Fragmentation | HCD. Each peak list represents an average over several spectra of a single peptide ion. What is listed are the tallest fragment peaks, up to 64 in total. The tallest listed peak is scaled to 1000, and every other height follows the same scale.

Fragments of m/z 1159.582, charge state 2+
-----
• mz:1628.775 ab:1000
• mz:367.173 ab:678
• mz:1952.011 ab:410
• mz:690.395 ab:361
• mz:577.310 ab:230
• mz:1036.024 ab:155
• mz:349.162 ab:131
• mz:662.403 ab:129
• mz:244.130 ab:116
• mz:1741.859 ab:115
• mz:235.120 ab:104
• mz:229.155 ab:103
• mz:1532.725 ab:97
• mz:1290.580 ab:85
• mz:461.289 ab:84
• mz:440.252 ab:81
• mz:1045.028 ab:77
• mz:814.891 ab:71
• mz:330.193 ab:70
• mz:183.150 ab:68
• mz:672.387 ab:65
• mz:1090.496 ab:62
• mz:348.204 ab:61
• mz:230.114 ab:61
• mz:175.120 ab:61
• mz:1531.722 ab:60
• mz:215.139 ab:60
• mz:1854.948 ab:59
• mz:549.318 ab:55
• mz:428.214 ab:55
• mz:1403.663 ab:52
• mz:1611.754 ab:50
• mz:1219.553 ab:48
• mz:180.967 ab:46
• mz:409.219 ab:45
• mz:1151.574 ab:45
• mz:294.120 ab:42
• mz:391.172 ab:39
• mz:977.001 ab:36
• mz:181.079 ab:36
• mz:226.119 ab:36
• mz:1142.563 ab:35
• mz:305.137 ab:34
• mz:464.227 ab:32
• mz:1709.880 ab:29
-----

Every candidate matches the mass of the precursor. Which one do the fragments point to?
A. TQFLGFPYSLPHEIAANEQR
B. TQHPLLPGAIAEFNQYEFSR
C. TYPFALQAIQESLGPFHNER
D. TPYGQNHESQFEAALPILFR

Option B: TQHPLLPGAIAEFNQYEFSR. b and y ions that find a matching peak: 3 for A, 17 for B, 1 for C and 1 for D.

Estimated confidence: 99%
Assignments:
| m/z | ion |
|---|---|
| 175.120 | y1+ |
| 226.119 | int. PGA |
| 230.114 | b2+ |
| 235.120 | int. HP |
| 348.204 | int. HPL |
| 349.162 | b3-H2O+ |
| 367.173 | b3+ |
| 409.219 | y3+ |
| 461.289 | int. HPLL |
| 464.227 | b4+ |
| 549.318 | a5+ |
| 577.310 | b5+ |
| 662.403 | a6+ |
| 672.387 | b6-H2O+ |
| 690.395 | b6+ |
| 814.891 | y14++ |
| 1036.024 | y18-H2O++ |
| 1045.028 | y18++ |
| 1090.496 | y8+ |
| 1290.580 | y10+ |
| 1403.663 | y11+ |
| 1531.722 | y13+ |
| 1532.725 | y13+ isotope |
| 1611.754 | y14-NH3+ |
| 1628.775 | y14+ |
| 1741.859 | y15+ |
| 1854.948 | y16+ |
| 1952.011 | y17+ |